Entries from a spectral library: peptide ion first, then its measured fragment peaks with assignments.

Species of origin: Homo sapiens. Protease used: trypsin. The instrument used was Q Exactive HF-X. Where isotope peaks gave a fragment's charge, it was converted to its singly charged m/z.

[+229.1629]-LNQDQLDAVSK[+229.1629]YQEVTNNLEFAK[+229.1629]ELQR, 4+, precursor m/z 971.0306
101.071 <2> (immonium Q)
120.081 <2> (immonium F)
173.150 <3>
175.119 <10> (y1+)
176.160 <2>
230.171 <31> (intact tag)
285.145 <2>
303.178 <2> (y2+)
315.260 <5> (a1+)
343.255 <8> (b1+)
376.276 <3>
416.263 <5> (y3+)
457.298 <4> (b2+)
545.305 <2> (y4+)
585.358 <4> (b3+)
697.447 <4>
700.385 <13> (b4+)
828.443 <6> (b5+)
902.565 <2> (y5+)
904.499 <4>
941.527 <2> (b6+)
973.603 <4> (y6+)
1019.613 <2>
1056.556 <12> (b7+)
1071.732 <3>
1120.671 <11> (y7+)
1127.593 <5> (b8+)
1226.660 <4> (b9+)
1249.714 <5> (y8+)
1362.800 <2> (y9+)
1476.841 <2> (y10+)
1590.881 <3> (y11+)
1642.957 <2> (a11+)
1670.954 <6> (b11+)
1691.930 <5> (y12+)
1791.002 <4> (y13+)
1834.019 <4> (b12+)
1963.079 <2>
2048.105 <2> (y15+)
2091.119 <7> (b14+)
2190.185 <4> (b15+)
2211.166 <4> (y16+)
2405.276 <2> (b17+)
2519.316 <2> (b18+)
2568.423 <2> (y17+)
2655.456 <9> (y18+)
2669.446 <3>
2754.523 <3> (y19+)
2825.567 <16> (y20+)
2940.595 <4> (y21+)
3053.677 <2> (y22+)
3163.708 <2> (y23-H2O+)
3181.732 <4> (y23+)
3465.865 <2> (b24+)
3538.865 <4> (y26+)
3571.879 <2>
3651.948 <3>
3689.943 <3> (b26-NH3+)
3707.969 <15>
3724.989 <33>
3837.096 <3>
3846.077 <2>
3864.094 <20>
3881.118 <100> (prec+)
Chance of being right: 0.99

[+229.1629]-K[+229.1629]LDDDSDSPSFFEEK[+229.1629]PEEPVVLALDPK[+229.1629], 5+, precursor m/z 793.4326
102.055 <3> (immonium E)
110.072 <4>
120.081 <21> (immonium F)
136.076 <9>
157.134 <6> (int(LA-CO))
159.092 <18>
169.134 <8> (int(PV-CO))
175.120 <3>
183.150 <6>
185.093 <3> (int(SP))
185.129 <6> (int(LA))
185.166 <3> (int(VL-CO))
197.129 <9> (int(PV))
199.108 <3> (int(PE-CO))
211.145 <3>
213.088 <3> (int(DP))
213.161 <3> (int(VL))
227.103 <9> (int(PE))
229.119 <3> (int(LD))
230.171 <35> (intact tag)
237.169 <12> (y2++)
248.182 <4>
296.199 <5> (int(PVV))
356.147 <14> (int(PEE))
376.277 <23> (y1+)
453.199 <4> (int(PEEP))
455.215 <3> (int(EEPV))
473.331 <100> (y2+)
487.309 <4> (int(EK[+229.1629]))
552.269 <4> (int(PEEPV))
588.358 <13> (y3+)
616.353 <3> (int(EEK[+229.1629]))
686.385 <3>
701.442 <5> (y4+)
763.422 <3> (int(FEEK[+229.1629]))
772.478 <3> (y5+)
815.542 <9> (b3+)
855.517 <12>
930.569 <7> (b4+)
987.466 <3>
1045.597 <13> (b5+)
1067.598 <6>
1171.636 <3>
1247.656 <30> (b7+)
1316.680 <4> (b8-H2O+)
1334.689 <19> (b8+)
1500.765 <14> (b10-H2O+)
1518.775 <17> (b10+)
1585.934 <23>
1637.848 <5> (a11+)
1647.830 <8> (b11-H2O+)
1665.844 <11> (b11+)
1812.913 <5> (b12+)
1941.961 <6> (b13+)
2070.998 <3> (b14+)
2400.265 <7> (a15+)
2410.245 <3> (b15-H2O+)
2428.258 <53> (b15+)
2654.353 <7> (b17+)
2755.399 <3> (a18+)
2765.385 <3> (b18-H2O+)
2783.397 <30> (b18+)
2880.453 <6> (b19+)
2979.518 <12> (b20+)
Chance of being right: 0.99

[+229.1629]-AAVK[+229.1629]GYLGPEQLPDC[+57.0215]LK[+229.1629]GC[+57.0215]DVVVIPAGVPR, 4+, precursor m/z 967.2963
110.071 <3>
120.081 <6>
173.150 <4>
175.119 <10> (y1+)
226.119 <5> (int(PAG))
230.171 <45> (intact tag)
255.146 <14> (y2-NH3+)
272.172 <12> (y2+)
273.213 <4> (a1+)
297.193 <5>
301.208 <9> (b1+)
315.260 <4>
325.188 <5> (int(PAGV))
343.254 <6>
355.162 <7> (int(PEQ))
372.245 <8> (b2+)
373.120 <4> (int(PDC[+57.0215]))
430.287 <4>
471.314 <6> (b3+)
581.288 <10>
596.353 <42> (y6+)
710.440 <4>
808.506 <9> (y8+)
827.356 <7>
828.572 <9> (b4+)
885.594 <9> (b5+)
907.575 <7> (y9+)
1006.642 <18> (y10+)
1020.662 <23> (a6+)
1048.658 <39> (b6+)
1107.558 <5>
1133.747 <12> (a7+)
1161.742 <34> (b7+)
1175.541 <9>
1218.764 <31> (b8+)
1338.721 <13> (y13+)
1416.752 <18>
1416.864 <13> (a10+)
1444.859 <22> (b10+)
1461.885 <10>
1472.748 <4>
1544.924 <12> (a11+)
1572.919 <51> (b11+)
1591.656 <4>
1658.010 <5> (a12+)
1686.006 <27> (b12+)
1695.980 <7> (y14+)
1778.782 <4>
1898.086 <5> (b14+)
1933.907 <50>
1969.096 <20> (y16+)
2181.177 <45> (y18+)
2294.261 <7> (y19+)
2648.411 <6> (y22+)
2705.434 <8> (y23+)
2860.537 <17> (b20+)
2959.606 <10> (b21+)
3058.675 <11> (b22+)
3158.745 <9>
3638.010 <4>
3694.032 <5>
3711.051 <38>
3849.154 <9>
3867.177 <100>
Chance of being right: 0.99

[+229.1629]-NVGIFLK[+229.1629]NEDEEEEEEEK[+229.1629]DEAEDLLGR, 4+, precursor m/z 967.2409
102.055 <3> (immonium E)
110.072 <2>
112.087 <2> (immonium R-NH3)
120.081 <3> (immonium F)
155.126 <2>
156.124 <2>
158.093 <3> (y1-NH3+)
158.137 <2>
173.150 <4>
175.120 <11> (y1+)
176.160 <3>
186.153 <2>
188.160 <2>
201.088 <2> (int(EA))
215.115 <3> (y2-NH3+)
230.171 <29> (intact tag)
232.141 <4> (y2+)
316.219 <2> (a1+)
344.214 <13> (b1+)
376.277 <2>
415.288 <4> (a2+)
443.283 <6> (b2+)
458.310 <25> (y4+)
500.305 <6> (b3+)
573.337 <4> (y5+)
585.394 <2> (a4+)
613.389 <6> (b4+)
760.458 <4> (b5+)
773.417 <4> (y7+)
873.541 <2> (b6+)
902.461 <7> (y8+)
1017.488 <2> (y9+)
1230.802 <6> (b7+)
1344.843 <3> (b8+)
1374.746 <5> (y10+)
1473.888 <4> (b9+)
1503.791 <3> (y11+)
1588.915 <13> (b10+)
1632.833 <3> (y12+)
1717.958 <3> (b11+)
1761.875 <3> (y13+)
1847.000 <3> (b12+)
1890.920 <3> (y14+)
1976.047 <2> (b13+)
2019.960 <2> (y15+)
2105.088 <2> (b14+)
2234.131 <2> (b15+)
2278.047 <5> (y17+)
2636.156 <2> (y20+)
2808.378 <2>
2964.506 <6> (b19+)
3093.545 <2> (b20+)
3252.531 <3>
3391.621 <2> (b23-NH3+)
3408.654 <15> (b23+)
3423.678 <4> (y25+)
3522.749 <4> (y26+)
3551.689 <2>
3556.715 <3>
3636.794 <5>
3692.813 <10>
3709.827 <37>
3848.939 <13>
3866.958 <100>
Chance of being right: 0.99